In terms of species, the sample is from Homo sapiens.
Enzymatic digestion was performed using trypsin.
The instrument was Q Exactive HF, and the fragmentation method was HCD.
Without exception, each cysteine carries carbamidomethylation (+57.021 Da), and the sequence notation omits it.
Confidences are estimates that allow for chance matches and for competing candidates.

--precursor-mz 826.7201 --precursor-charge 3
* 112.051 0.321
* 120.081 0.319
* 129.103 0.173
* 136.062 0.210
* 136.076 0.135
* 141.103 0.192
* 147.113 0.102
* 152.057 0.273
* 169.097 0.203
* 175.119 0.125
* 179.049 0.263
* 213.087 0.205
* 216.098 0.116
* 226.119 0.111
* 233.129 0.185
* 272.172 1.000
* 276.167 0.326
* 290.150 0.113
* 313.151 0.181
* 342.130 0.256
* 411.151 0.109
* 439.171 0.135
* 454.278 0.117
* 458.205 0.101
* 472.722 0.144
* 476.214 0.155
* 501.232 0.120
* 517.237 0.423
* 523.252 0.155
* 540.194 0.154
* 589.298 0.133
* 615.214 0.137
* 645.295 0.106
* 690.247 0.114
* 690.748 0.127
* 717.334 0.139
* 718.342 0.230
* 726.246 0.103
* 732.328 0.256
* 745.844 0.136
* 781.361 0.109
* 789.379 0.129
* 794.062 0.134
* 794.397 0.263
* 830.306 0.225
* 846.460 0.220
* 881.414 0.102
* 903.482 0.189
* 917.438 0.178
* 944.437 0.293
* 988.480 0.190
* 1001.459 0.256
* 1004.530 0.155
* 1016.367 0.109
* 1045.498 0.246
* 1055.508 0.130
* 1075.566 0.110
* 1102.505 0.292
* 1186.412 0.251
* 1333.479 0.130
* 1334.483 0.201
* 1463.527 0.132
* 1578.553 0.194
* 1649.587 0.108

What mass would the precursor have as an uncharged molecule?
2477.138 Da, calculated as (m/z − 1.00728) × 3.

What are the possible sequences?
{"PAGSYLEAQAGPYATGPASHIS[Phospho]PR": "almost certain"}

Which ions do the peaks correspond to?
y1 +R: 175.12
y2 +P: 272.17
y3 +S[Phospho]: 439.17
y8: 944.44
y8^2: 472.72
y9 +G: 1001.46
y9^2: 501.23
y10 +T: 1102.51
y13^2 +PYA: 717.33
y14^2 +G: 745.84
y15^2 +A: 781.36
b2 +PA: 169.10
b3 +G: 226.12
b4 +S: 313.15
b5 +Y: 476.21
b6 +L: 589.30
b7 +E: 718.34
b8 +A: 789.38
b9 +Q: 917.44
b10 +A: 988.48
b11 +G: 1045.50
y4-H3PO4: 454.28
y8-H3PO4: 846.46
y9-H3PO4: 903.48
y10-H3PO4: 1004.53
y11-H3PO4: 1075.57
b5-H2O: 458.21
a2: 141.10
precursor-H3PO4^3: 794.06
AGS internal: 216.10
immonium Y: 136.08
precursor-H3PO4^3 M+1: 794.40